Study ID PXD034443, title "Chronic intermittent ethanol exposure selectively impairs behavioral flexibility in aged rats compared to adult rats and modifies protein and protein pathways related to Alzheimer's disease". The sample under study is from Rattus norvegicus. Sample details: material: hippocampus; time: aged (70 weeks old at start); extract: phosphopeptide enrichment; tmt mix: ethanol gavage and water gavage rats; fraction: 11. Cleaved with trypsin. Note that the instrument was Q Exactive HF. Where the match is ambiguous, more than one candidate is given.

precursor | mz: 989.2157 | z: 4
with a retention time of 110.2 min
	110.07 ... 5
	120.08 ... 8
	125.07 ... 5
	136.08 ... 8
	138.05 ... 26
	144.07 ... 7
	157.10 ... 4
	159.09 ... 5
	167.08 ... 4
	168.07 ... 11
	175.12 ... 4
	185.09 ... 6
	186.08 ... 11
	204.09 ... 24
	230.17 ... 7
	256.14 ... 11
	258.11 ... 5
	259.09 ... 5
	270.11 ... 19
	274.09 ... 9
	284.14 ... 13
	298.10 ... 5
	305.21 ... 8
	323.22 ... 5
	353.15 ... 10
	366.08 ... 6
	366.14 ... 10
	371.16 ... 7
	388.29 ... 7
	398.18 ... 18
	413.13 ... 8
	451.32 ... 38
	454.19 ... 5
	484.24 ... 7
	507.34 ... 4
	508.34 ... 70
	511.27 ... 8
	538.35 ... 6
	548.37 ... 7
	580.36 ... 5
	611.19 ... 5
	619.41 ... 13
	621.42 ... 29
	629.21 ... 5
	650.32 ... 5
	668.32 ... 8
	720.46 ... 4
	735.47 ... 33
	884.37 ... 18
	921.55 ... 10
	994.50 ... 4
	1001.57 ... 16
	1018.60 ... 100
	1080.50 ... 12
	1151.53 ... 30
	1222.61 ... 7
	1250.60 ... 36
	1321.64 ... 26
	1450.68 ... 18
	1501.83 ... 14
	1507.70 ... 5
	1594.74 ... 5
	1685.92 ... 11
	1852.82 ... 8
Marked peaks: 451.32 y1 +K[TMTpro], 508.34 y2 +G, 621.42 y3 +L, 735.47 y4 +N, 921.55 y5 +W, 1018.60 y6 +P, 1501.83 y11, 1685.92 y13 +PS, 1001.57 y6-NH3, 298.10 b3-H3PO4, 413.13 b4-H3PO4, 629.21 b6-H3PO4, 884.37 b8-H3PO4, 1080.50 b10-H3PO4, 1151.53 b11-H3PO4, 1250.60 b12-H3PO4, 1321.64 b13-H3PO4, 1450.68 b14-H3PO4, 1507.70 b15-H3PO4, 1594.74 b16-H3PO4, 1852.82 b19-H3PO4, 157.10 internal-SP-CO, 167.08 internal-SP-H2O, 185.09 internal-SP, 256.14 internal-PW-CO, 258.11 internal-AEG, 270.11 internal-PGD, 284.14 internal-PW, 371.16 internal-PGDT, 398.18 internal-PWN, 454.19 internal-PSPGD, 484.24 internal-PGDTL, 511.27 internal-LPWN, 159.09 immonium W, 305.21 tag ion
Best hit: [Acetyl]-S[Phospho]GEDSEVRPVAVAEGSSNGSSGSPSPGDTLPWNLGK[TMTpro]
Probability: 0.98
Runners-up: -
Monoisotopic mass: 3952.8289 Da; Error: +1.2 ppm; Explained intensity: 72%; Source protein: Plectin (Plec, A0ABK0KYZ1); Species: Rattus norvegicus; Measured neutral mass: 3952.834 Da